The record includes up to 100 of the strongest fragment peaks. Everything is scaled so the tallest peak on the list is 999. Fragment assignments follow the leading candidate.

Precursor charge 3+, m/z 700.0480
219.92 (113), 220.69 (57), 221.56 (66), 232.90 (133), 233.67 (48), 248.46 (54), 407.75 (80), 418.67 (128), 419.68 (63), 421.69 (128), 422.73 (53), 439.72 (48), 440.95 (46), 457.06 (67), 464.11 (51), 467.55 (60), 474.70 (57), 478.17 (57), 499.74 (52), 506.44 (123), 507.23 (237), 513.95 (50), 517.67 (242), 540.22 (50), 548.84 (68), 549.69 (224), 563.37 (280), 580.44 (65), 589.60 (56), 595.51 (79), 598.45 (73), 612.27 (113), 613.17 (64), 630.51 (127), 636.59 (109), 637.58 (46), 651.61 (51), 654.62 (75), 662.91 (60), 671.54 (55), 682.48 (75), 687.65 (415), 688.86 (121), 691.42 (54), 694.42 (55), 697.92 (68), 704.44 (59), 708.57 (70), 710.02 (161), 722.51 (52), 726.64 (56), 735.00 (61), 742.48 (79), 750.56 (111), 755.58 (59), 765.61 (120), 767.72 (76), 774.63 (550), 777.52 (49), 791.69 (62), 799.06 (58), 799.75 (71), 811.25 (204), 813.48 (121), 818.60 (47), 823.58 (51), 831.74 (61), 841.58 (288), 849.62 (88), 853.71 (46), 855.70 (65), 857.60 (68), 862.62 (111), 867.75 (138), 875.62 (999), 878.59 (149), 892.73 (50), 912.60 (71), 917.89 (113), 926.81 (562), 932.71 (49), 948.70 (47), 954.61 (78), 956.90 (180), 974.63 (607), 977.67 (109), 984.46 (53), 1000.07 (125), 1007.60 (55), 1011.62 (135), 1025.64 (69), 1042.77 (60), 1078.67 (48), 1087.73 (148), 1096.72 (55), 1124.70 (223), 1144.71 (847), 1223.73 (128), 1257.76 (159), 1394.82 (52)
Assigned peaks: none
Possible identities: no peptide assigned
Precursor neutral mass: 2097.122 Da

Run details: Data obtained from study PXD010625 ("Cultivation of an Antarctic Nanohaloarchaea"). Sample details: run type: fraction series; organism: Candidatus Nanohaloarchaeum antarcticus with Halorubrum lacusprofundi (enrichment co-culture); material: cells (whole cell protein extract); extract: SDS-PAGE gel slice, in-gel trypsin digest; fraction: gel slice below 52 kDa. Protein digestion was performed with trypsin. Data acquired on Orbitrap Fusion Lumos. Fragment tolerance: 0.5 m/z.